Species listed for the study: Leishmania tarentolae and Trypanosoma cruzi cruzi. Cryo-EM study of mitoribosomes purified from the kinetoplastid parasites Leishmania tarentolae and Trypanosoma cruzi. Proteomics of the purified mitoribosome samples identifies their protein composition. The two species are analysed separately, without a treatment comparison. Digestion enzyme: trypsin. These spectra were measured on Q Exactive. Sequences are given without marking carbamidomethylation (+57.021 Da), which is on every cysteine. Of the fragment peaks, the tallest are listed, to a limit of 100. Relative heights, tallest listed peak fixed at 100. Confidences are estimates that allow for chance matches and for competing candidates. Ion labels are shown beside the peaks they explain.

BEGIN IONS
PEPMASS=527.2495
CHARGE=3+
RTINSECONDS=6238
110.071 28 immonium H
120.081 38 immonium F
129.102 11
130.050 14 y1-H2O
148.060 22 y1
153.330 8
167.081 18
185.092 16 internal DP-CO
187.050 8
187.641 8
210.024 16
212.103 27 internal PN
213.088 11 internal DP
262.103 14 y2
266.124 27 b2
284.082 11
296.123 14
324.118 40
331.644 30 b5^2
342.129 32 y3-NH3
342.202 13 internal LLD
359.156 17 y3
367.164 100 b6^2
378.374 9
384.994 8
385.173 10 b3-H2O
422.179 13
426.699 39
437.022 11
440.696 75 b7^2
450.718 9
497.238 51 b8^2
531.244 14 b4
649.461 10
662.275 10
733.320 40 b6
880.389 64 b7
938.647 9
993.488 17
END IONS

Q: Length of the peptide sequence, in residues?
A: 13 residues in total.

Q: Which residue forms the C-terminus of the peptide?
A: Glutamate [E].

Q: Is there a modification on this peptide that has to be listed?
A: The answer is no.

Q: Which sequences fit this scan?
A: {"HQHQMAFLLDPNE": 0.99}